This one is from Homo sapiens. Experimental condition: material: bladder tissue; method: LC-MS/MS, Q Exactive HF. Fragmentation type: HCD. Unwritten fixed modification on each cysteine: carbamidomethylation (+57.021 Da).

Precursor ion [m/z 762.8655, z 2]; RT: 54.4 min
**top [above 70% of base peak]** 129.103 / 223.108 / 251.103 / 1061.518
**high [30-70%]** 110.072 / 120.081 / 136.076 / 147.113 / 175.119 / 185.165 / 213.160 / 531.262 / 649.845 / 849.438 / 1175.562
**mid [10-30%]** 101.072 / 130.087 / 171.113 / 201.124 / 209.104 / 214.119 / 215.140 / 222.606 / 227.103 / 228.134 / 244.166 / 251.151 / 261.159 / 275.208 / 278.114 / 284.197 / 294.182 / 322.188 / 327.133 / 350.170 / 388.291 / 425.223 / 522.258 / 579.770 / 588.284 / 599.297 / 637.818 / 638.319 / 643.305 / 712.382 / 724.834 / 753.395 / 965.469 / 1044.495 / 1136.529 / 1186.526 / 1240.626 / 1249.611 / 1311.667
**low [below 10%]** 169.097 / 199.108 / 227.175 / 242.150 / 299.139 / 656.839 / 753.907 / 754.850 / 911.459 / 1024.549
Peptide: SYVNPDHLNYFR
Reliability: 0.99
Modified residues: none
Molecular formula: C70H97N19O20
Share of listed intensity explained: 58%
Protein: E3 ubiquitin-protein ligase HACE1 (HACE1, Q8IYU2)
Observed mass: 1523.716 Da
Order not fixed by the main ion series: S1-Y2, P5-D6, N9-Y10
Peak assignments:
y8 1061.518
b2 251.103
a2 223.108
imm H 110.072
y1 175.119
imm Y 136.076
y6 849.438
y8^2 531.262
imm F 120.081
y9 1175.562
y9^2 588.284
b3 350.170
y4 599.297
y5 712.382
y6^2 425.223
internal LN 228.134
internal NY 278.114
internal VN 214.119
y2 322.188
b10-NH3 1186.526
internal HL 251.151
y9-NH3^2 579.770
y10^2+i 638.319
y10^2 637.818
internal NPD 327.133
y8-H2O^2 522.258
y8-NH3 1044.495